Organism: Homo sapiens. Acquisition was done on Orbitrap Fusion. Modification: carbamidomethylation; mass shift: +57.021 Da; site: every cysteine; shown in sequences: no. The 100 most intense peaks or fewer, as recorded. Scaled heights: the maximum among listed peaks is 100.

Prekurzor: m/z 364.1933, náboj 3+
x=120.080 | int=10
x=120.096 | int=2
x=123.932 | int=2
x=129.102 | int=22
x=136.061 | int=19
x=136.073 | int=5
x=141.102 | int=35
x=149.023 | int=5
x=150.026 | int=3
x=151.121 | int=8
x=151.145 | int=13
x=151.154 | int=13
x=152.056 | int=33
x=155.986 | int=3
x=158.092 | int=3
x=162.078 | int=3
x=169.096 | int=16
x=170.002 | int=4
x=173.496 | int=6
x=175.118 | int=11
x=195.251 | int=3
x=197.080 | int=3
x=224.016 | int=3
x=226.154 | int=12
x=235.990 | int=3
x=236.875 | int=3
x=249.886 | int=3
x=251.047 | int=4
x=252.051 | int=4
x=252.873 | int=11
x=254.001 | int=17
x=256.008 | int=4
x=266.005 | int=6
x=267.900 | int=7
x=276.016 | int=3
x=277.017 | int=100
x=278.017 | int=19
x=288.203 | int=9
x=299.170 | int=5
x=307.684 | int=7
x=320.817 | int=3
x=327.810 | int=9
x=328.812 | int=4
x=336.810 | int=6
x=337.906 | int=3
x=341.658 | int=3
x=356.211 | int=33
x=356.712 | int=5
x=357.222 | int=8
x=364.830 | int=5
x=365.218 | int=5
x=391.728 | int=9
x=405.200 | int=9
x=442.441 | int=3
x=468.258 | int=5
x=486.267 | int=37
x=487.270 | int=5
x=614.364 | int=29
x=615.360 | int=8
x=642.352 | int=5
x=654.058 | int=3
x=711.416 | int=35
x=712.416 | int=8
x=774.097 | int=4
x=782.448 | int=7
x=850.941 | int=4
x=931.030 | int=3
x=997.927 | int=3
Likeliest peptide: IPAPKES[Phospho]LR
Assignment confidence: firm, 99%
Runners-up: none
Mods: phosphorylation on S7 | Calculated monoisotopic mass: 1089.5584 Da | Precursor error: -0.3 ppm | Share of listed intensity explained: 32% | Cleavages seen: 3 of 8 | Protein: Kinesin-like protein KIF2C (KIF2C, Q99661) | Residues: 100-108 | Taxon: Homo sapiens
Ions assigned: 158.092 -> y1-NH3; 175.118 -> y1; 288.203 -> y2; 307.684 -> y5-H3PO4^2; 356.211 -> y6-H3PO4^2; 356.712 -> y6-H3PO4^2 isotope; 357.222 -> y3-H3PO4; 391.728 -> y7-H3PO4^2; 405.200 -> y6^2; 486.267 -> y4-H3PO4; 487.270 -> y4-H3PO4 isotope; 614.364 -> y5-H3PO4; 615.360 -> y5-H3PO4 isotope; 711.416 -> y6-H3PO4; 712.416 -> y6-H3PO4 isotope; 782.448 -> y7-H3PO4